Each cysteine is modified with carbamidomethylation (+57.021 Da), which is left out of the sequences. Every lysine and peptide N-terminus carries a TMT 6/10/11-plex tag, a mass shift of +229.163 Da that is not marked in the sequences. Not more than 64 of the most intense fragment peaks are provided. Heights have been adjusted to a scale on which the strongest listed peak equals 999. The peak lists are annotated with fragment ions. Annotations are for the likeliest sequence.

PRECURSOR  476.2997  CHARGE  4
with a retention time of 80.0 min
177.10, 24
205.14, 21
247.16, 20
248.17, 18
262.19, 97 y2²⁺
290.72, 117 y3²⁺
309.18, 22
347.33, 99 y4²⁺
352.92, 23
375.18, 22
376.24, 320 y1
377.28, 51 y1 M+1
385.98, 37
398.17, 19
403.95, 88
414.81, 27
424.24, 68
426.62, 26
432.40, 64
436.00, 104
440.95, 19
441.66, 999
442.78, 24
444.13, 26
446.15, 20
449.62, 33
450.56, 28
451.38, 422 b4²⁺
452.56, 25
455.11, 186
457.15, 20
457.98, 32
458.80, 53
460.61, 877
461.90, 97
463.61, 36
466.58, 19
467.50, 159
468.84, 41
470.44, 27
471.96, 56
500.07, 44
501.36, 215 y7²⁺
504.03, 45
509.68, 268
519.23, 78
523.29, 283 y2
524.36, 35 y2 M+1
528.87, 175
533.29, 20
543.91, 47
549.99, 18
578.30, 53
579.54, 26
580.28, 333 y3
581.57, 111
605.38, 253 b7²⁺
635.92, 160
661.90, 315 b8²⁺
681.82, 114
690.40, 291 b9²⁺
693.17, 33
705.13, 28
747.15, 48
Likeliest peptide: LNSKPPNIGFK (confidence 99%)
Mods: only the fixed ones
Molecular formula: C80[13C]12H151N18[15N]3O21
Calculated monoisotopic mass: 1901.1707 Da
Precursor error: -0.5 ppm
Intensity explained: 38%
Bonds covered: 5 of 10
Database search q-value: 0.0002
Taxon: Mus musculus
Observed mass: 1901.170 Da

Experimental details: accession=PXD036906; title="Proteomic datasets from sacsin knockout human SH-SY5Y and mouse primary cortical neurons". Biological source: Mus musculus. The peptides result from digestion with trypsin. MS2 fragmentation method: CID. MS2 resolution: low (0.5 m/z tolerance).